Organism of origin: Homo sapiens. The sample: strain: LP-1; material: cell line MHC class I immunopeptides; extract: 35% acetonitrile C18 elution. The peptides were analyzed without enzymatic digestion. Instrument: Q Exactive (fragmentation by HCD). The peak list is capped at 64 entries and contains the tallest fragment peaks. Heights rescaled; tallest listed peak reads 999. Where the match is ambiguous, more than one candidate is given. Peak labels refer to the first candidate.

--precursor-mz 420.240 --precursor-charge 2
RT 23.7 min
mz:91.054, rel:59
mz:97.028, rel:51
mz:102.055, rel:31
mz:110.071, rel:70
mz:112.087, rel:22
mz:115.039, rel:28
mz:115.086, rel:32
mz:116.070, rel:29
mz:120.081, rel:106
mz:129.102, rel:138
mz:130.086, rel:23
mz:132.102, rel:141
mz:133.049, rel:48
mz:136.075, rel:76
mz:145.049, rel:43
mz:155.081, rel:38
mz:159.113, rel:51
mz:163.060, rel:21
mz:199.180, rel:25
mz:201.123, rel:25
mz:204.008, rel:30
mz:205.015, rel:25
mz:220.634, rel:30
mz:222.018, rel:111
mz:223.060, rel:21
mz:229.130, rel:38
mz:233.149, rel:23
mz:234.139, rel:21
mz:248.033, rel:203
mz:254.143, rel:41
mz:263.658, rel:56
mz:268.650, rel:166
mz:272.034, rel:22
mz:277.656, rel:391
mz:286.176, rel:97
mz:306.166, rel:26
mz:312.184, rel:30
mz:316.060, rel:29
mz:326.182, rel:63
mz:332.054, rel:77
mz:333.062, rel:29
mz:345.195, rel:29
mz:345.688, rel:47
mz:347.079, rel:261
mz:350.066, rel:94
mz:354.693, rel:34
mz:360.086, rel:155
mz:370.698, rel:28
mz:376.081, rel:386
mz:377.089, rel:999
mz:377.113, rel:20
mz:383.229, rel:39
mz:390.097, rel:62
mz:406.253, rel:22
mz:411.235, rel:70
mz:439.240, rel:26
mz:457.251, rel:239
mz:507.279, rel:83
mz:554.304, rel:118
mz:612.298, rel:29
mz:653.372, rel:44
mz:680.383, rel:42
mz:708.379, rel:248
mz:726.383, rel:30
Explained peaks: y1 at 132.102, y3 at 286.176, y4 at 383.229, y7 at 653.372, b5 at 457.251, b5²⁺ at 229.130, b6 at 554.304, b6²⁺ at 277.656, b7²⁺ at 326.182, b8 at 708.379, b8²⁺ at 354.693, b5-H2O at 439.240, b6-H2O²⁺ at 268.650, b8-H2O²⁺ at 345.688, a2 at 159.113, a8 at 680.383, p-H2O²⁺ at 411.235, imm(R-NH3) at 112.087
Candidate sequences: {"SVRGGPPGL": "very strong"}
Modified residues: none
Formula: C36H62N12O11
Calculated mass: 838.4661 Da
Cleavages seen: 5 of 8
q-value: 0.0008
From protein: Immunoglobulin superfamily member 8 (IGSF8, Q969P0)
Residues: 465-473
Observed mass: 838.465 Da
Order not shown by the fragments: S1-V2, R3-G5